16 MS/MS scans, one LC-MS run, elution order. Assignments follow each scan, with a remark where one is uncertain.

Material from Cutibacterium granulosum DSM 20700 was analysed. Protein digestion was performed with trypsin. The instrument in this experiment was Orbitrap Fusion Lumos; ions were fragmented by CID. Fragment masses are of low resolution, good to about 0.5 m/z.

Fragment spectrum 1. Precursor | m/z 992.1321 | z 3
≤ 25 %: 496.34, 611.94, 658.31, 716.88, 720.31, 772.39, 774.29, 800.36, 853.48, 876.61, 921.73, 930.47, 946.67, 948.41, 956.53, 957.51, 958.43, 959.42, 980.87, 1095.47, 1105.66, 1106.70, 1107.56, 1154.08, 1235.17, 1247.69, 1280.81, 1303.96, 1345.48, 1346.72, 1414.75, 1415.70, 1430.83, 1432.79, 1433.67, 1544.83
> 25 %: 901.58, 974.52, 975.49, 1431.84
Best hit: HMTIWGNHSSTQYPDLFHTEVC[Carbamidomethyl]GKK via the M+1 peak, 50%; other, 50%
Ions assigned:
y6 720.31
b13^2 772.39
b8-18 959.42
y9 1105.66
y12 1430.83

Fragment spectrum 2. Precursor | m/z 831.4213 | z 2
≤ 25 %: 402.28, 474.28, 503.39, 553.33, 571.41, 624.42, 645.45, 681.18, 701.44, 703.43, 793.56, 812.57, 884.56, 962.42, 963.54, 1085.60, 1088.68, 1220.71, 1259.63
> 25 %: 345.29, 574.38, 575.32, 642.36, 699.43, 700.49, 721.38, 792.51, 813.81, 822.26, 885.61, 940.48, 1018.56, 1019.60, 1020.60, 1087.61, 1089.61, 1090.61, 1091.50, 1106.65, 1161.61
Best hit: ATGAAQAAGGLAM[Oxidation]ATGLGR via the M+1 peak, 90%
Mods: oxidation on M13 | Intensity explained: 66% | Organism: Cutibacterium granulosum | Order not fixed by the main ion series: A1-A4, G10-L11, L17-R19
Ions assigned:
y3 345.29
y4 402.28
y5 503.39
b7-18 553.33
b7 571.41
y6 574.38
b8-18 624.42
b8 642.36
y14^2 645.45
y15^2 681.18
b9 699.43
y7-18 703.43
y7 721.38
y8 792.51
y8 13C 793.56
precursor-18^2 822.26
b12 940.48
y10 962.42
y10 13C 963.54
y11 1019.60
y11 13C 1020.60
b13 1087.61
b13 13C 1088.68
y12 1090.61
y13 1161.61
b15 1259.63

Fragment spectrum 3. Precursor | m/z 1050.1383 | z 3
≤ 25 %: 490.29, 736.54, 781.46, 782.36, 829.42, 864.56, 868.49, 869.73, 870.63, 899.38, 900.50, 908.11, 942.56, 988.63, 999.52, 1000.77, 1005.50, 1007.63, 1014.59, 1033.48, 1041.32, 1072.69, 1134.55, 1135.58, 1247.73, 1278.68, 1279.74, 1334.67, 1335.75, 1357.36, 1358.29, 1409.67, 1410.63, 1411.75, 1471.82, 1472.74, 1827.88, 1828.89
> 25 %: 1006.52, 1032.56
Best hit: FC[Carbamidomethyl]QPN[Deamidated]HDHLEMPAVHSIEHSFAEC[Carbamidomethyl]VR, 50%; FC[Carbamidomethyl]QPNHDHLEMPAVHSIEHSFAEC[Carbamidomethyl]VR via the M+1 peak, 20%; FC[Carbamidomethyl]Q[Deamidated]PNHDHLEMPAVHSIEHSFAEC[Carbamidomethyl]VR, 10%; other, 20%
Ions assigned under the best match:
y12^2 736.54
y6 781.46
y7 868.49
b15^2 908.11
y8 1005.50
b18^2 1072.69
y9 1134.55
y9 13C 1135.58
y10 1247.73
y11 1334.67
y23^2 1357.36
b23^2 1358.29
y12 1471.82
y12 13C 1472.74

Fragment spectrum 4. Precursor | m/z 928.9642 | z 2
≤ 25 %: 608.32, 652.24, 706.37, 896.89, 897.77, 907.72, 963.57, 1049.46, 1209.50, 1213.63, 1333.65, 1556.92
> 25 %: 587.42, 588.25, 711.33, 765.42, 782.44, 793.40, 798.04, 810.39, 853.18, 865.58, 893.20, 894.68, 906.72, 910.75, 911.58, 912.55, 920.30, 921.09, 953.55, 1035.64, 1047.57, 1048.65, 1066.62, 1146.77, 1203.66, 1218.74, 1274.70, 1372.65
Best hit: TGQ[Deamidated]HTNAVHGFVSMLTR, 40%; TGQHTN[Deamidated]AVHGFVSMLTR, 20%; other, 40%
The doubt is over which residue is modified.
Ions assigned under the best match:
y6 706.37
b7 711.33
b8 810.39
y8 910.75
y8 13C 911.58
precursor-18^2 920.30
y9 1047.57
y9 13C 1048.65
y10 1146.77

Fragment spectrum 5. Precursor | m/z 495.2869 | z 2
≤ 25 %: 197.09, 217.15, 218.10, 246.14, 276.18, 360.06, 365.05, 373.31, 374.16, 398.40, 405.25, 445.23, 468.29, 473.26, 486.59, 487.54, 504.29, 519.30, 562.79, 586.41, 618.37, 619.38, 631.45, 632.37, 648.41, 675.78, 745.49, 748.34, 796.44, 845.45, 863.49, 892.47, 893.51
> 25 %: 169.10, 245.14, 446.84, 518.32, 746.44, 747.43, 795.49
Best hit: LMQLMVVR, 25%; other, 75%
Ions assigned:
a2 217.15
b2 245.14
y3 or b3 373.31
b4-18 468.29
y4 504.29
y6 745.49

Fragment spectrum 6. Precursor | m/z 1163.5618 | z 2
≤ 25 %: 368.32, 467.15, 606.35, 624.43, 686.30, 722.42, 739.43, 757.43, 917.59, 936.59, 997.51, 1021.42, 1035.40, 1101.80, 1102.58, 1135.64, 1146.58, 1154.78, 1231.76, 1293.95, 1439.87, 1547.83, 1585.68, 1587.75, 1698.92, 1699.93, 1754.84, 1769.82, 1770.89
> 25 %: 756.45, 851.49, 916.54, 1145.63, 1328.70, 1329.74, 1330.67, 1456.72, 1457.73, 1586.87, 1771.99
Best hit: VNIGTAALEQPEWC[Carbamidomethyl]AEMIHR via the M+1 peak, 90%
Mods: carbamidomethylation on C14 | Intensity explained: 61% | Organism: Cutibacterium granulosum | Order not fixed by the main ion series: V1-A7, A15-R20
Ions assigned:
b5-18 467.15
b8-18 722.42
y6-17 739.43
y6 756.45
y6 13C 757.43
b9-18 851.49
y7 916.54
y7 13C 917.59
b10 997.51
y8 1102.58
y9 1231.76
y10 1328.70
y10 13C 1329.74
y11 1456.72
y11 13C 1457.73
y12 1585.68
y13 1698.92
y13 13C 1699.93
y14 or b16 1769.82

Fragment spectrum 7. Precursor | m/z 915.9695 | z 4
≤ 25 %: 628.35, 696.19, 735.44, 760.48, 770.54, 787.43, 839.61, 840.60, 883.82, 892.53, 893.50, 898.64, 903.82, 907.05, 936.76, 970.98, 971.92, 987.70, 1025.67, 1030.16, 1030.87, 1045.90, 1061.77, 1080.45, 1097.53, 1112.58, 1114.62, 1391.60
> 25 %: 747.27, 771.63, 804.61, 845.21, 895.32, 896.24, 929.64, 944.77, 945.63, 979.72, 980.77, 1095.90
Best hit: no reliable match

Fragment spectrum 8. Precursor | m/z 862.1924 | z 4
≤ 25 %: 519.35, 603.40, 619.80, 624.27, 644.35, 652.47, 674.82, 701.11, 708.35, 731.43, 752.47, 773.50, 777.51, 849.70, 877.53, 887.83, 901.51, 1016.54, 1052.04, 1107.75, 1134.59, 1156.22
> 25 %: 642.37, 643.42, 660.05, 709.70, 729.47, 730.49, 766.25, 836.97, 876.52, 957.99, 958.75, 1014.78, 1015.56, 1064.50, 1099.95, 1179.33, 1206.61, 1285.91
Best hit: GIDAGKDQSYVLAVLNQEQLAHSMFPLGDTVK via the M+1 peak, 45%; GIDAGKDQSYVLAVLNQ[Deamidated]EQLAHSMFPLGDTVK, 25%; GIDAGKDQSYVLAVLN[Deamidated]QEQLAHSMFPLGDTVK, 10%; GIDAGKDQSYVLAVLNQEQ[Deamidated]LAHSMFPLGDTVK, 5%; other, 15%
Organism: Cutibacterium granulosum
Ions assigned under the best match:
y5 519.35
b12^2 624.27
b13^2 660.05
y13^2 708.35
b14^2 or y19^3 709.70
y7 729.47
y7 13C 730.49
b15^2 766.25
y15^2 836.97
y8 876.52
y8 13C 877.53
y24^3 887.83
y17^2 957.99
y18^2 1014.78
y19^2 1064.50
y20^2 1099.95
b21^2 1107.75
b11 1134.59
y21^2 1156.22

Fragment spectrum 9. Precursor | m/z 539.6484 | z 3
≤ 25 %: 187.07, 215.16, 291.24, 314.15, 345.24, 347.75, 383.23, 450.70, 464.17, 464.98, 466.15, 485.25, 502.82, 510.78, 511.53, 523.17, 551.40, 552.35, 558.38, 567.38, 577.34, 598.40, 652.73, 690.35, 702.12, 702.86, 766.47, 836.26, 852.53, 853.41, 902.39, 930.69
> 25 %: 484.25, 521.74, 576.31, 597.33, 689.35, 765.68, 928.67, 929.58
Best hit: TLVGLLPAYLN[Deamidated]GLSGK, 95%
Mods: deamidation on N11 | Precursor error: +3.0 ppm | Intensity explained: 77% | Organism: Cutibacterium granulosum | Order not fixed by the main ion series: T1-L2, G4-L5, P7-A8, N11-L13, S14-K16
Ions assigned:
a2 or y2-17 187.07
b2 215.16
y3 291.24
b3 314.15
y7^2 345.24
b8^2 383.23
b9^2 464.98
b5 484.25
b5 13C 485.25
y10^2 510.78
b10^2 521.74
y6-18 or y11-18^2 558.38
y11^2 567.38
y6 576.31
y6 13C 577.34
b6 597.33
b6 13C 598.40
y13^2 652.73
y7 689.35
y7 13C 690.35
y14^2 702.12
b8 765.68
y8 852.53
y8 13C 853.41
b9 928.67

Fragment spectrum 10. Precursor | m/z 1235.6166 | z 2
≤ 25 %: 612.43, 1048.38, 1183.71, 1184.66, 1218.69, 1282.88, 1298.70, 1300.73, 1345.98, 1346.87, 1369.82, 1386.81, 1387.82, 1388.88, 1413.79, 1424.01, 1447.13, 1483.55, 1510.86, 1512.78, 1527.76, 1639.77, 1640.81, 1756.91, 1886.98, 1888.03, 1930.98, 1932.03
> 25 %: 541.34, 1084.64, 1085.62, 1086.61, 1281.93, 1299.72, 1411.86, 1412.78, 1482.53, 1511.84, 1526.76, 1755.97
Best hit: TTILGVMN[Deamidated]EVIDVPDEMAPTAPR, 70%; other, 30%
Ions assigned:
y5 541.34
y6 612.43
y10 1084.64
y11 1183.71
y12 1298.70
b13-17 1369.82
b13 1386.81
y13 1411.86
y13 13C 1412.78
y14 1510.86
y15 1639.77
y15 13C 1640.81

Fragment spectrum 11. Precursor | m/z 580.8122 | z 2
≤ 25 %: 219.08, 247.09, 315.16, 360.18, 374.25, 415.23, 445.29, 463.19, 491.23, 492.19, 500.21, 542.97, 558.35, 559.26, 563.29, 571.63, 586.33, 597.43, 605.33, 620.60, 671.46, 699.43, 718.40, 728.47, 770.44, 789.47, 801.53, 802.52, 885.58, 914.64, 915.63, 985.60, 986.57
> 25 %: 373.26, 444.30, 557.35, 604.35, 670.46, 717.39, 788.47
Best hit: N[Deamidated]MLMILAPTR, 99%
Mods: deamidation on N1 | Precursor error: +0.4 ppm | Intensity explained: 92% | Organism: Cutibacterium granulosum | Order not fixed by the main ion series: N1-M2
Ions assigned:
a2 219.08
b2 247.09
b3 360.18
y3 373.26
y3 13C 374.25
y4 444.30
y4 13C 445.29
a4 463.19
b4 491.23
b4 13C 492.19
y5 557.35
y5 13C 558.35
b5-18 586.33
b5 604.35
b5 13C 605.33
y6 670.46
y6 13C 671.46
b6-18 699.43
b6 717.39
b6 13C 718.40
b7-18 770.44
b7 788.47
b7 13C 789.47
y7 801.53
y7 13C 802.52
b8 885.58
y8 914.64
y8 13C 915.63
b9 986.57

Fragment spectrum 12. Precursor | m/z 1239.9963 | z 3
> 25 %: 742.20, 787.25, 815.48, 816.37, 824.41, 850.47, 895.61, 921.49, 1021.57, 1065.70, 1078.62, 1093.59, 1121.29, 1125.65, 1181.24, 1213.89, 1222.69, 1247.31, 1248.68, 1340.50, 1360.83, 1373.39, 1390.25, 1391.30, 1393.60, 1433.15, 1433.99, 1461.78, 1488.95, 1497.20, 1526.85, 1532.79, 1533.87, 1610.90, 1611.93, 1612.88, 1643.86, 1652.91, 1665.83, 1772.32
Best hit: GLIAEGLATLVTEN[Deamidated]FTHVDVVAGTATAGIAHAALAADR, 55%; other, 45%
Ions assigned:
y8 824.41
y9 895.61
y11 1065.70
y28^2 1390.25
y30^2 1497.20
y31^2 1532.79
b34^2 1643.86
b37^2 1772.32

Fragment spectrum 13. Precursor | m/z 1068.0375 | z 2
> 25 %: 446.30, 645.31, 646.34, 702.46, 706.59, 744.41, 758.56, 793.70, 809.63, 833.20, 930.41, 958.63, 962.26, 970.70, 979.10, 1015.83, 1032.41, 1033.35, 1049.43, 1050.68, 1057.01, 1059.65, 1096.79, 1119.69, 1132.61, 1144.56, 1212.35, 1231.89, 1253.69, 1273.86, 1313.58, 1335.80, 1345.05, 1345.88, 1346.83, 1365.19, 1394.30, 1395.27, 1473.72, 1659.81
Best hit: YVVNDAEAEWSILELLDR, 90%
Mods: none | Precursor error: +1.0 ppm | Intensity explained: 25% | Order not fixed by the main ion series: Y1-N4, D5-A6, S11-I12, E14-R18
Ions assigned:
y5 645.31
y6 758.56
y8 958.63
y9 1144.56
y10 1273.86
y11 1345.05
y11 13C 1345.88
y12 1473.72
y14 1659.81

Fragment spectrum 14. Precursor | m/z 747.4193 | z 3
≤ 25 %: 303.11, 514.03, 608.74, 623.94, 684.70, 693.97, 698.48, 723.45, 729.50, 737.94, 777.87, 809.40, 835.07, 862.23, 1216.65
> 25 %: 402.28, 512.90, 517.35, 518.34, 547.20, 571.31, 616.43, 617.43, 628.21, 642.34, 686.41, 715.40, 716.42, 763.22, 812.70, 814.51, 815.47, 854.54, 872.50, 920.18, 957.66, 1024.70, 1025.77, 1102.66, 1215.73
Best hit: SEAIGLAVMTELPLVVVDVQR via the M+1 peak, 99%
Mods: none | Intensity explained: 80% | Order not fixed by the main ion series: S1-I4, G5-L6, V8-M9, T10-E11, P13-L14, Q20-R21
Ions assigned:
y2 303.11
y3 402.28
y9^2 512.90
y4 517.35
y4 13C 518.34
b6 571.31
b12^2 608.74
y5 616.43
y5 13C 617.43
b7 642.34
y12^2 684.70
y6-17 698.48
y6 715.40
y6 13C 716.42
b8-18 723.45
b15^2 763.22
b16^2 812.70
y7 814.51
y15^2 835.07
b9-18 854.54
b17^2 862.23
b9 872.50
y17^2 920.18
y9 1024.70
y9 13C 1025.77
b11 1102.66
b12 1215.73
b12 13C 1216.65

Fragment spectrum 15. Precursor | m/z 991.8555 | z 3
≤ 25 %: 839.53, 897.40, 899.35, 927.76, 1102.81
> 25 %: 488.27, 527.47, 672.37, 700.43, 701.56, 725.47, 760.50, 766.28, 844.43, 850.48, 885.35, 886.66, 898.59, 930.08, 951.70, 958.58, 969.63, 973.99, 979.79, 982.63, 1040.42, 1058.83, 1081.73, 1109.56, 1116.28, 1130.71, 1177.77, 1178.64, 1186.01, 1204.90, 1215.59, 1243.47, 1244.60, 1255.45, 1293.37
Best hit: FVQIDPQVIHDQIEASVGVHSQIDAVK via the M+1 peak, 80%; other, 20%
Ions assigned:
b4 488.27
y10^2 527.47
b6 700.43
y7 760.50
y8 897.40
y17^2 898.59
b17-18^2 951.70
b9 1040.42
b10 1177.77
y22^2 1186.01
y23^2 1243.47

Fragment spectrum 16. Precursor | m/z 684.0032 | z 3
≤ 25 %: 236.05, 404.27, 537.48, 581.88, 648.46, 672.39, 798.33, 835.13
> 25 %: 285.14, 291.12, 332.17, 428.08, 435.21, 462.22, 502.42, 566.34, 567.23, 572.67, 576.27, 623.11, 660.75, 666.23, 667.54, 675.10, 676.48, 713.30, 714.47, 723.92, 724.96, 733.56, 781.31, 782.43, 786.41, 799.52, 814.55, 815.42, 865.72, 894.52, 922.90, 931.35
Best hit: GMFVADTLTADLTFYAN[Deamidated]AK, 45%; GMFVADTLTADLTFYANAK via the M+1 peak, 25%; other, 30%
Deamidation and a 13C precursor both add about 1 Da.
Ions assigned under the best match:
y4 404.27
b4 435.21
b14-18^2 733.56
y7-17 798.33
y15-18^2 799.52
y7 815.42
y17^2 931.35